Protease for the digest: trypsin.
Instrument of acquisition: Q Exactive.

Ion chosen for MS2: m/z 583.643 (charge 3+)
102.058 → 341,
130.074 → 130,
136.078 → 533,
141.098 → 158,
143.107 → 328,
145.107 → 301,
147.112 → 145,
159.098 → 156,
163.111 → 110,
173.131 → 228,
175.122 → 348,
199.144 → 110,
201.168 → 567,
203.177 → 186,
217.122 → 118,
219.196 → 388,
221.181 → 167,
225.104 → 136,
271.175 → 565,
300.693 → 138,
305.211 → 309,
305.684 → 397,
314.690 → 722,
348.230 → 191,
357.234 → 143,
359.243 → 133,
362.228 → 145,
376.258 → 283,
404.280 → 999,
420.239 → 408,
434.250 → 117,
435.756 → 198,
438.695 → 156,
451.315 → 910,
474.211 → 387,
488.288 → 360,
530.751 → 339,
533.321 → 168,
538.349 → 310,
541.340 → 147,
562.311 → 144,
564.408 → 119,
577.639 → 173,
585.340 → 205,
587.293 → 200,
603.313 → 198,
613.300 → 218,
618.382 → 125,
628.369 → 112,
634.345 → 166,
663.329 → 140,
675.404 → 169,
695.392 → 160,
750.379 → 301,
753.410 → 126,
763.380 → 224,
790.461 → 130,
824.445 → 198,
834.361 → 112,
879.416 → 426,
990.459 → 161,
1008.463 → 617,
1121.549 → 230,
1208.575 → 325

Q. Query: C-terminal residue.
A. R, arginine.

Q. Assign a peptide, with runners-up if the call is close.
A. [iTRAQ8plex]-VHSIEEFDEALR
Match probability: 0.99
Not ruled out: none found

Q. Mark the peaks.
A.
b1: 404.280
b3^2: 314.690
y8: 1008.463
b2^2: 271.175
y7: 879.416
b3-H2O^2: 305.684
y4: 488.288
y1: 175.122
y10: 1208.575
whole tag: 305.211
y6: 750.379
y9: 1121.549
y5: 603.313
b5^2: 435.756
prec-H2O^3: 577.639
y8-H2O: 990.459
b2: 541.340
b4-H2O^2: 362.228
y3: 359.243
b3: 628.369

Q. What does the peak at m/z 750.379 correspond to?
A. The identity of the m/z 750.379 peak is y6: the last 6 residues (FDEALR), charge 1+.

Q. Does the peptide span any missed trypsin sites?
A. The peptide contains none.

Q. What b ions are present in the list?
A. b1, b2, b3 and b5.

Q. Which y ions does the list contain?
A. y1, y3, y4, y5, y6, y7, y8, y9 and y10.